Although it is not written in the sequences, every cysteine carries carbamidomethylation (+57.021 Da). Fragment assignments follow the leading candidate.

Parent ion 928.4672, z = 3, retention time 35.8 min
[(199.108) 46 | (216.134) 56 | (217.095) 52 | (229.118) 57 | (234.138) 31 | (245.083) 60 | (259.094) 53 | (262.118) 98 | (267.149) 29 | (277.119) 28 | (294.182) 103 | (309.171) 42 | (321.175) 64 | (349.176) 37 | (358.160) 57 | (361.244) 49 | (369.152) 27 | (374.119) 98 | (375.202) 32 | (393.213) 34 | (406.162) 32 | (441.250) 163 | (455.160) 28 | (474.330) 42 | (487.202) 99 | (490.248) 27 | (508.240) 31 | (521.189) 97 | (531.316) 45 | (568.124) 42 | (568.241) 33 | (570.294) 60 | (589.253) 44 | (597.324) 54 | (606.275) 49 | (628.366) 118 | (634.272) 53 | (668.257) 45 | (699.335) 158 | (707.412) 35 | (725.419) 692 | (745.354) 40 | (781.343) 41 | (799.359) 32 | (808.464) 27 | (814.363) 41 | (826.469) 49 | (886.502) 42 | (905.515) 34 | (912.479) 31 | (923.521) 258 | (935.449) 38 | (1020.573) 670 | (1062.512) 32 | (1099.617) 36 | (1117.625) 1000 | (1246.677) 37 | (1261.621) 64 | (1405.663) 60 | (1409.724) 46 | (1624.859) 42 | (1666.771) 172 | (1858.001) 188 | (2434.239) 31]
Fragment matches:
  321.175 y3
  531.316 y5
  628.366 y6
  725.419 y7
  826.469 y8
  923.521 y9
  1020.573 y10
  1117.625 y11
  1246.677 y12
  1409.724 y13
  1624.859 y15
  262.118 b2
  1666.771 b15
  216.134 y2-H2O
  707.412 y7-H2O
  808.464 y8-H2O
  905.515 y9-H2O
  1099.617 y11-H2O
  199.108 PT internal
  393.213 PPPT internal
  508.240 SKYE internal
Likeliest peptide: FNSGPTQEQAVSKYEPPPTPPPISSK
Reliability: good
Modified residues: none
Calculated monoisotopic mass: 2782.3814 Da
Precursor error: -0.6 ppm
Intensity explained: 60%
Bonds covered: 12 of 25
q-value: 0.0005
Neutral mass: 2782.380 Da
Residues whose order the peaks leave open: F1-N2, S3-V11, S12-K13, P22-I23, S24-K26

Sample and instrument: Sample details: organism: Physcomitrella patens. The digesting enzyme was trypsin. Recorded on Q Exactive.